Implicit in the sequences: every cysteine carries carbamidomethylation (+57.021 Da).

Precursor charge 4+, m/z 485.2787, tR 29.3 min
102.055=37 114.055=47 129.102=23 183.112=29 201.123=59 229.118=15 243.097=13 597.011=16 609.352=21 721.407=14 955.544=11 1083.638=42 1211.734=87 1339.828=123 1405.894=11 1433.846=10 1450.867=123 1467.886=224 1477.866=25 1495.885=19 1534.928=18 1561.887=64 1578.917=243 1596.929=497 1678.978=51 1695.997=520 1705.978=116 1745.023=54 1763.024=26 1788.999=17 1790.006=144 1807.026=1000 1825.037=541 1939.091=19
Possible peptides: {"[+42.0106]-AEVEQKKKRTFRKFT": 0.99}
PTMs: acetylation on the N-terminus
Theoretical neutral mass: 1937.0847 Da
Precursor error: +0.5 ppm
Intensity explained: 85%
Bonds covered: 8 of 14
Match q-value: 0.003
Source protein: Small ribosomal subunit protein uS19 (RPS15, P62841)
Protein positions: 2-16
Observed mass: 1937.086 Da
Fragment ions: y1-H2O 102.055; b1 114.055; int(EV-CO) 201.123; int(EV) 229.118; b2 243.097; y7 955.544; y8 1083.638; y9 1211.734; y10 1339.828; y11-NH3 1450.867; y11 1467.886; y12-H2O 1578.917; y12 1596.929; y13-NH3 1678.978; y13 1695.997; y14-H2O 1807.026; y14 1825.037

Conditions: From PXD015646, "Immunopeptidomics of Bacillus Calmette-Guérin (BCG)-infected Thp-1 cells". Undigested sample; no protease applied. Analysis was carried out on Orbitrap Fusion Lumos.